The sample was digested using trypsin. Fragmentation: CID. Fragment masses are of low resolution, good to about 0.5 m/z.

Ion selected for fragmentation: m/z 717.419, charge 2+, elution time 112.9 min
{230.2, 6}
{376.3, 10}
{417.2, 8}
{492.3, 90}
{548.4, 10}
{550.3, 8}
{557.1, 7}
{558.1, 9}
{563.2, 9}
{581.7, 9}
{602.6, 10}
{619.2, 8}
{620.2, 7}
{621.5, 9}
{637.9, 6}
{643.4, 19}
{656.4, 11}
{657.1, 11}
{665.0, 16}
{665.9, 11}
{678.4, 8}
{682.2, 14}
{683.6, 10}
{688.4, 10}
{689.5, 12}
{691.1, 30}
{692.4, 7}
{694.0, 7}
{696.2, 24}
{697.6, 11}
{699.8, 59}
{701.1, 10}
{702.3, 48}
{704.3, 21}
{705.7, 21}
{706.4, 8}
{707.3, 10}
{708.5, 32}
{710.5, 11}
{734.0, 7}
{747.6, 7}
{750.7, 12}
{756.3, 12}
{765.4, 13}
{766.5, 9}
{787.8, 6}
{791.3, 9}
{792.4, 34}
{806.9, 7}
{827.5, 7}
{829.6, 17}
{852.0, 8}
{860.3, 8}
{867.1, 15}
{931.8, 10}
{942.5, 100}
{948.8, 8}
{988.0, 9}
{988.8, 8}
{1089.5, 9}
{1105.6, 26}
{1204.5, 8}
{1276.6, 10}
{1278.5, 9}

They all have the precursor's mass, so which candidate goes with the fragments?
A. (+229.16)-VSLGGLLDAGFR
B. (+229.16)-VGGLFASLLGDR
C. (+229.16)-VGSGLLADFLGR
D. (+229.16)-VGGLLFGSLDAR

C, sequence (+229.16)-VGSGLLADFLGR.

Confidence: high, 99%
Identified fragments: 492.3 y4, 643.4 b5, 678.4 y6, 708.5 precursor-H2O(2+), 791.3 y7, 827.5 b7, 942.5 b8, 1089.5 b9, 1105.6 y11